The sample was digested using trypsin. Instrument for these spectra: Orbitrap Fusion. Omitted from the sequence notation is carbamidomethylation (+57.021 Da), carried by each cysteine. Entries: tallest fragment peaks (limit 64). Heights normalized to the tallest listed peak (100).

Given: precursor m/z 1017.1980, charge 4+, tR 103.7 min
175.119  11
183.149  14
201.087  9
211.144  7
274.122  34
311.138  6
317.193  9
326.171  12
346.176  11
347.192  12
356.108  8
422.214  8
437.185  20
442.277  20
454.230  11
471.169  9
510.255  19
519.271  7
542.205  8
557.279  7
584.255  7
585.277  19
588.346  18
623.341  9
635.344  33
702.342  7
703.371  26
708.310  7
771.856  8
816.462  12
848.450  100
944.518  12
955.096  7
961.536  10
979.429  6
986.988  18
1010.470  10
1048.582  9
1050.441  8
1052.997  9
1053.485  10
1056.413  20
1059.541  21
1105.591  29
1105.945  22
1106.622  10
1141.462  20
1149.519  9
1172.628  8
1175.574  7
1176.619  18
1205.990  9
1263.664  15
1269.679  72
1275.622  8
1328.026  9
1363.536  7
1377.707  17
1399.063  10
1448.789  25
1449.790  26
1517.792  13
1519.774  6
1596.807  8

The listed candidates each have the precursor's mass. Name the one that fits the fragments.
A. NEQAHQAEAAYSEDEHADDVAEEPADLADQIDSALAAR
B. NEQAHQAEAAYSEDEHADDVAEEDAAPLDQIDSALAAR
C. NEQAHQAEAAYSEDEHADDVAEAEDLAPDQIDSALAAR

Candidate B. Compare the matched b and y ions: 15 for A, 20 for B and 16 for C.

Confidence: 0.99
Peak assignments: y1 = 175.119, y3 = 317.193, int PLD = 326.171, int PLDQ = 454.230, y6 = 588.346, y12²⁺ = 635.344, y7 = 703.371, b6 = 708.310, y8 = 816.462, y9 = 944.518, b9 = 979.429, y30³⁺ = 1053.485, b19²⁺ = 1056.413, y10 = 1059.541, b20²⁺ = 1105.945, b21²⁺ = 1141.462, y11 = 1172.628, b22²⁺ = 1205.990, y12 = 1269.679, b24²⁺ = 1328.026, b25²⁺ = 1363.536, b26²⁺ = 1399.063
Probable co-eluting peptide: LCYFANSAGSIPGALYAEK (2+, m/z 1016.50): b2 = 274.122, y3 = 347.192, b3 = 437.185, y4 = 510.255, b4 = 584.255, y5 = 623.341, y8 = 848.450, y9 = 961.536, y11 = 1105.591, y12 = 1176.619, y13 = 1263.664, y14 = 1377.707